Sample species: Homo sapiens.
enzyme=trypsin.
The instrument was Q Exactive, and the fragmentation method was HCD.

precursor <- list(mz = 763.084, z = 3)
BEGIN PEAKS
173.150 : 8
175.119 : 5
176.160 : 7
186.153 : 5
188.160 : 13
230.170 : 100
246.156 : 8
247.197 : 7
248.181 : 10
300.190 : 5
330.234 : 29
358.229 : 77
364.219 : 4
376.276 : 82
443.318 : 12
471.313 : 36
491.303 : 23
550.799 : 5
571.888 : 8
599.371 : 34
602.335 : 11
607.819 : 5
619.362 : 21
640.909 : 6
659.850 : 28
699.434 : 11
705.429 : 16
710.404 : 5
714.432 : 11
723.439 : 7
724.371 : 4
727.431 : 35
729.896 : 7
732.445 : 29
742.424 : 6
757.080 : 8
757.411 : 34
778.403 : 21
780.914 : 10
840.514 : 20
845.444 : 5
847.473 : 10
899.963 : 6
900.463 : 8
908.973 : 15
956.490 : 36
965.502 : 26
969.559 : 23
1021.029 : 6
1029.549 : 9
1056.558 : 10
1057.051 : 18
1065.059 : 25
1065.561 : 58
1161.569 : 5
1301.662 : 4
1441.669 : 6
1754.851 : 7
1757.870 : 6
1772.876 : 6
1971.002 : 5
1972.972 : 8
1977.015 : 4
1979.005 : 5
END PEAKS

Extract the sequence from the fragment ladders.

At charge 3+, a precursor m/z of 763.084 gives a neutral mass of 2286.230 Da.

y series (read from the C-terminus; start 19.018, water plus a proton):
y1 376.276: +357.258 = K(+229.16)
y2 491.303: +115.027 = D
y3 619.362: +128.059 = Q
y4 732.445: +113.083 = L/I
y5 847.473: +115.028 = D
What remains between the final y ion and the whole peptide (MH+)? 1439.76 = a stretch of undetermined residues

b ions: N-terminus first, starting mass one proton (1.007):
b1 358.229: +357.222 = Q with the terminal +229.16
b2 471.313: +113.084 = L/I
b3 599.371: +128.058 = Q
b4 727.431: +128.060 = Q
b5 840.514: +113.083 = L/I
b6 969.559: +129.045 = E

Between the cleavages of b 969.559 and y 847.473, by the precursor mass: 471.21 = a stretch of undetermined residues

Putting the steps together: [TMT6plex]-QLQQLE<gap 471.21>DLQDK[TMT6plex]. This is not a full sequence. Mass does not tell L from I, so L stands for either.

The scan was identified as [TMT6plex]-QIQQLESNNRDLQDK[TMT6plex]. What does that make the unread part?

The gap of 471.21 is SNNR, calculated 471.219.
Whole peptide: calculated 2286.233 Da, measured 2286.230.

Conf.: very high
Fragment matches:
| m/z | ion |
|---|---|
| 376.276 | y1 |
| 491.303 | y2 |
| 246.156 | y2++ |
| 619.362 | y3 |
| 732.445 | y4 |
| 847.473 | y5 |
| 659.850 | y9++ |
| 724.371 | y10++ |
| 780.914 | y11++ |
| 908.973 | y13++ |
| 358.229 | b1 |
| 471.313 | b2 |
| 599.371 | b3 |
| 727.431 | b4 |
| 840.514 | b5 |
| 969.559 | b6 |
| 778.403 | b11++ |
| 956.490 | b14++ |
| 602.335 | y3-NH3 |
| 714.432 | y4-H2O |
| 550.799 | y7-NH3++ |
| 607.819 | y8-NH3++ |
| 1301.662 | y9-NH3 |
| 899.963 | y13-H2O++ |
| 900.463 | y13-NH3++ |
| 710.404 | b4-NH3 |
| 330.234 | a1 |
| 443.318 | a2 |
| 699.434 | a4 |
| 757.080 | p-H2O+++ |
| 757.411 | p-NH3+++ |
| 230.170 | cleaved tag |